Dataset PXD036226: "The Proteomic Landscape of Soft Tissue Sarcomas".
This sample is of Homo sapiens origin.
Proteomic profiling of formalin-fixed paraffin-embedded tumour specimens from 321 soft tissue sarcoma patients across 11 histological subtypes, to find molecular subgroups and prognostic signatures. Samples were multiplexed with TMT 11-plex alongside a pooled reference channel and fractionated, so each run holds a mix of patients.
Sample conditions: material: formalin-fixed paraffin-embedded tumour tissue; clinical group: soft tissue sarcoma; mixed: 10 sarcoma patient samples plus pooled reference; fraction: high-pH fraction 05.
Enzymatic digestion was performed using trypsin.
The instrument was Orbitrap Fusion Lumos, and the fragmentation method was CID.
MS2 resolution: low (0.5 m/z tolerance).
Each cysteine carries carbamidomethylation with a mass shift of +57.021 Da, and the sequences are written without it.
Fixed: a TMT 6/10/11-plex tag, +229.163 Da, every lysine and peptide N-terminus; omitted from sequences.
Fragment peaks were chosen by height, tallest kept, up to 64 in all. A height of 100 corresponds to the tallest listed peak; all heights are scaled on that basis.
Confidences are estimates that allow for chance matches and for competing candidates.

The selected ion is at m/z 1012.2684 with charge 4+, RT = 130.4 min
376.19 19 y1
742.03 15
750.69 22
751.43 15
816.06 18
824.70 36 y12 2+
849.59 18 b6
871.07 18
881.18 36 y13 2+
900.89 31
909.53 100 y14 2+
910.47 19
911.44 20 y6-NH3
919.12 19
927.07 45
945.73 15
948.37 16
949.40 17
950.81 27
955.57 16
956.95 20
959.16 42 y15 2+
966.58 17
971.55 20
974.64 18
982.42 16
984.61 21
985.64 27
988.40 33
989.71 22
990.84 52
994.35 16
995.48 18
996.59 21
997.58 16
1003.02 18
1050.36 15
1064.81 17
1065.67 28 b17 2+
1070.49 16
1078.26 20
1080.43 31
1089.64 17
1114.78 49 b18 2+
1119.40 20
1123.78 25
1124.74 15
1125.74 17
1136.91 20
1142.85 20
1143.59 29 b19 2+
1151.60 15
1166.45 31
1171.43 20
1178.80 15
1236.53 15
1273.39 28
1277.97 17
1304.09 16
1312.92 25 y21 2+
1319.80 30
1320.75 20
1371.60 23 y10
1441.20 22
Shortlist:
1. FQSSAVMALQ[Deamidated]EACEAYLVGLFEDTNLCAIHAK, probability 20%
2. FQ[Deamidated]SSAVMALQEACEAYLVGLFEDTNLCAIHAK, probability 15%
3. FQSSAVMALQEACEAYLVGLFEDTNLCAIHAK at M+1, probability 15%
4. FQSSAVMALQEACEAYLVGLFEDTN[Deamidated]LCAIHAK, probability 5%
5. another sequence or form, probability 45%
Measured neutral mass: 4045.044 Da